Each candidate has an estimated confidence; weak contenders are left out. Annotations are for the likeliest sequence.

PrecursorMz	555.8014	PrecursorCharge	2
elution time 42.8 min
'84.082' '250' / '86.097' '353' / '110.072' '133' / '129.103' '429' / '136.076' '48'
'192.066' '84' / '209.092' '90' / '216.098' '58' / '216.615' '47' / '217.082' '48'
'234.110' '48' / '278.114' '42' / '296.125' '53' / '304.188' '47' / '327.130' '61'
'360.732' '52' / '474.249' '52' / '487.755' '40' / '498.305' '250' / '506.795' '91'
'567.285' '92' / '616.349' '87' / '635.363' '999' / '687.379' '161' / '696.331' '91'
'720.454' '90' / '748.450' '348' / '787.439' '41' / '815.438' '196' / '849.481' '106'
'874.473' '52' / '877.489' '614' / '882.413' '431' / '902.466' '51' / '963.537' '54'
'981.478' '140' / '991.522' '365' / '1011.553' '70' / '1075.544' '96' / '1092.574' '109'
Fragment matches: imm L/I at 86.097; imm H at 110.072; y2-H2O at 216.098; y2-NH3 at 217.082; y2 at 234.110; b8-NH3^2+ at 487.755; b4 at 498.305; b5 at 635.363; a6 at 720.454; b6 at 748.450; b7 at 877.489; a8 at 963.537; b8 at 991.522
Hits: {"RLIDHLENT": "very high, 99%"}
Modified residues: none
Mass error: +4.8 ppm
Intensity explained: 53%
Cleavages seen: 5 of 8
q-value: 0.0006
Protein: Probable ATP-dependent RNA helicase DDX47 (DDX47, Q9H0S4)
Location: 152-160
Taxon: Homo sapiens
Order not shown by the fragments: R1-D4

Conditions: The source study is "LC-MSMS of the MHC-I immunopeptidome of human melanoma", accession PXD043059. Sample from Homo sapiens. A protease was not used on the sample before the peptides were measured. Which instrument? orbitrap.